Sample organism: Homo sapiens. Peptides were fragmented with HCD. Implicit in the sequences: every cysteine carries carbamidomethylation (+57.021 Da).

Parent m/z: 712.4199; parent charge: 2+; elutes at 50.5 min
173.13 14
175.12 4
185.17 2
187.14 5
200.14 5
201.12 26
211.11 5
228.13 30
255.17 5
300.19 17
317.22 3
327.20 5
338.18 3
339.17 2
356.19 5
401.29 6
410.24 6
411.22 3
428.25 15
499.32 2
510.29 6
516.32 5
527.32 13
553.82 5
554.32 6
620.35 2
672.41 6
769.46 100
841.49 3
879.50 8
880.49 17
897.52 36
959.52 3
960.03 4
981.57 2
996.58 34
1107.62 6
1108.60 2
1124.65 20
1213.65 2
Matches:
  SLVQVQPGVDIIR (0.99)
Formula: C63H110N18O19 | Share of listed intensity explained: 90% | Bonds covered: 9 of 12 | Protein: Large proline-rich protein BAG6 (BAG6, P46379) | Location: 824-836 | Taxon: Homo sapiens | Observed mass: 1422.825 Da | Stretches of unproven order: S1-L2, G8-V9
Interpreted peaks: {"y7": 769.46, "y8": 897.52, "y9": 996.58, "int. VQ": 228.13, "b2": 201.12, "y10": 1124.65, "b3": 300.19, "y8-NH3": 880.49, "b4": 428.25, "a2": 173.13, "b5": 527.32, "y8-H2O": 879.50, "y3": 401.29, "y6": 672.41, "b5-NH3": 510.29, "y10-NH3": 1107.62, "b4-H2O": 410.24, "y10-H2O++ 13C": 554.32, "y4": 516.32, "int. VQ-CO": 200.14, "y10-H2O++": 553.82, "int. VQV": 327.20, "int. QVQ": 356.19, "y1": 175.12, "b4-NH3": 411.22, "a5": 499.32}